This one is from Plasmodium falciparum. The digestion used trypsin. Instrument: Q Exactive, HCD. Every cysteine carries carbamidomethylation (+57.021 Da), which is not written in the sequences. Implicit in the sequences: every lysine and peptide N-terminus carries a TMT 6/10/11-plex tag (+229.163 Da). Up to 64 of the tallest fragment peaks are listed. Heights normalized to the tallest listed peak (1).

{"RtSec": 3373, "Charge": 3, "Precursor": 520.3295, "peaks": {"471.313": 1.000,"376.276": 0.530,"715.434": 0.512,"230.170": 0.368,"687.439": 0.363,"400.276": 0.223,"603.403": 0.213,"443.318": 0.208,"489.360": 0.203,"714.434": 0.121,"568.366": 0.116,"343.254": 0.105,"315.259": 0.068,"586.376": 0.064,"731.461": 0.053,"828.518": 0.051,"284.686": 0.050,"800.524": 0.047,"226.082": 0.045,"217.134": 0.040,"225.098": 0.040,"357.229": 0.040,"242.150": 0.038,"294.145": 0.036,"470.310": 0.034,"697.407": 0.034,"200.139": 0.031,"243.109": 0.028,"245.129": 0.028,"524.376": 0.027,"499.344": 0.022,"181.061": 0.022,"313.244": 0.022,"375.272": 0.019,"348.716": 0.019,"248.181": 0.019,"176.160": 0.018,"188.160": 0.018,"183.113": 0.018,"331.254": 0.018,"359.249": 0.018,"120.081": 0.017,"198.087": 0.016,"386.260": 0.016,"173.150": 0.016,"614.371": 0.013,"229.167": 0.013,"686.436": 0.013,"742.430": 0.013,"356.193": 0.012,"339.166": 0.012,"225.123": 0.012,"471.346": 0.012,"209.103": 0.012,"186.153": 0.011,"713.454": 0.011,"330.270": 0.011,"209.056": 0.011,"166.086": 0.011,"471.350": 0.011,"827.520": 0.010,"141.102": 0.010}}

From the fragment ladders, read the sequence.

With a charge of 3+, the precursor at m/z 520.3295 amounts to 1557.967 Da as a neutral molecule.

The y-ion series, read from the C-terminus, with a start of 19.018 (water plus a proton):
y1 376.276: +357.258 = K(+229.16)
y2 489.360: +113.084 = L/I
y3 603.403: +114.043 = N
y4 731.461: +128.058 = Q
What remains between the final y ion and the whole peptide (MH+)? 827.51 = a gap of unknown composition

The b ladder begins at 1.007 (a proton) and is read from the N-terminus:
b1 343.254: +342.247 = L/I with the terminal +229.16
b2 400.276: +57.022 = G
b3 471.313: +71.037 = A
b4 568.366: +97.053 = P
b5 715.434: +147.068 = F
b6 828.518: +113.084 = L/I

We match the spectrum to LGAPFLQNLK, calculated mass 1557.965 Da. The steps do not tell L from I, so the letters chosen there are not shown by the ladders.

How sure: 0.99
Identified fragments: b3 (471.313), y1 (376.276), b5 (715.434), whole tag (230.170), a5 (687.439), b2 (400.276), y3 (603.403), a3 (443.318), y2 (489.360), y4-NH3 (714.434), b4 (568.366), b1 (343.254), a1 (315.259), y3-NH3 (586.376), y4 (731.461), b6 (828.518), a6 (800.524), PF-CO internal (217.134), LQ internal (242.150), QN internal (243.109), PF internal (245.129), y1-NH3 (359.249), immonium F (120.081), LQN internal (356.193), y4-H2O (713.454), y2-H2O (471.350), y5-NH3 (827.520)